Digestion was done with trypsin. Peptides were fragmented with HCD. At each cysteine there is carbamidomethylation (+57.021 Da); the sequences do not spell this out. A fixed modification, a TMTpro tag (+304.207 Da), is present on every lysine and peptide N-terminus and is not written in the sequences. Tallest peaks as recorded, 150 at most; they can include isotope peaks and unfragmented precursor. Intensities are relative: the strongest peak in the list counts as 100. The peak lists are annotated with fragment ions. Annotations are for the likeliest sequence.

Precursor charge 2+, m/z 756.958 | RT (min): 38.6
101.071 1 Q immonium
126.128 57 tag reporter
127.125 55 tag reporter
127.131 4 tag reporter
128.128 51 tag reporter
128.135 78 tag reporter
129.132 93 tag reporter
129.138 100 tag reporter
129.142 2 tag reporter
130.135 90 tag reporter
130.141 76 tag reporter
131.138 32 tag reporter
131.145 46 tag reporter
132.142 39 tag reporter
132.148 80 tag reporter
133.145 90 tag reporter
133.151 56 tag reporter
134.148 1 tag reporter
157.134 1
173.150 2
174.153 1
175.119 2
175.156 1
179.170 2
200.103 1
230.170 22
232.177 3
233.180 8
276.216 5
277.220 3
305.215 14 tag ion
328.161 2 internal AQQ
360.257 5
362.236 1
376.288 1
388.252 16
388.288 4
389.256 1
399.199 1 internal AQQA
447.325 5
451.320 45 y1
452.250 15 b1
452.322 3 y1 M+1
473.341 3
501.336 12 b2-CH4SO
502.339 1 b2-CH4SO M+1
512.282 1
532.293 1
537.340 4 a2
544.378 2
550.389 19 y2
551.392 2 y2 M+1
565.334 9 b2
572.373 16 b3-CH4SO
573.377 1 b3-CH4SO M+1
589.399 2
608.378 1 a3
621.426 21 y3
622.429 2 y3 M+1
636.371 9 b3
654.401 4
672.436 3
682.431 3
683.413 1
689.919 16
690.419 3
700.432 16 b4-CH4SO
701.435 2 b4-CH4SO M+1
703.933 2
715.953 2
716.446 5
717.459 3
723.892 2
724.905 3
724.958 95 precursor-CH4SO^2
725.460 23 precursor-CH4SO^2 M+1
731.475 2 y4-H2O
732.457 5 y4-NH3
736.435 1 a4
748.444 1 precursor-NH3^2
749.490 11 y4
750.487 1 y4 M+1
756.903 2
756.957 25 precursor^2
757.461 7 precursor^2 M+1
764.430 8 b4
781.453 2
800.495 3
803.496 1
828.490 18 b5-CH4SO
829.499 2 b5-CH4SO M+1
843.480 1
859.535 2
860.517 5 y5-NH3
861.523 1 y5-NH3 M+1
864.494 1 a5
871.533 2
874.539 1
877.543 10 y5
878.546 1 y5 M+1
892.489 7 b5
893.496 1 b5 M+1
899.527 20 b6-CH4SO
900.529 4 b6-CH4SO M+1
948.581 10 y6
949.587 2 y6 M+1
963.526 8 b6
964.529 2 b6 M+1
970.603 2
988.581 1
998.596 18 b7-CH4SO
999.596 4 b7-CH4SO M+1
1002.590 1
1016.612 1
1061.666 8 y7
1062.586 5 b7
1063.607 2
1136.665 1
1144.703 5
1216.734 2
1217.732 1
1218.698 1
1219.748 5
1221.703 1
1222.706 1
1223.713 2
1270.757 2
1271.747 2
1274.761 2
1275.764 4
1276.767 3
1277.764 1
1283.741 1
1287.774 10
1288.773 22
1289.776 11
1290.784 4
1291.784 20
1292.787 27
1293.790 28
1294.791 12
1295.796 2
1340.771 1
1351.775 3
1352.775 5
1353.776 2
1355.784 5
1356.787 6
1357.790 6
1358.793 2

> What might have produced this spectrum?
1. M[Oxidation]LAQQAVK [99%]

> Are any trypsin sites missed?
None present.

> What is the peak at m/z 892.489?
m/z 892.489 is b5: the first 5 residues (MLAQQ), charge 1+.

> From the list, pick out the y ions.
y1, y2, y3, y4, y5, y6 and y7.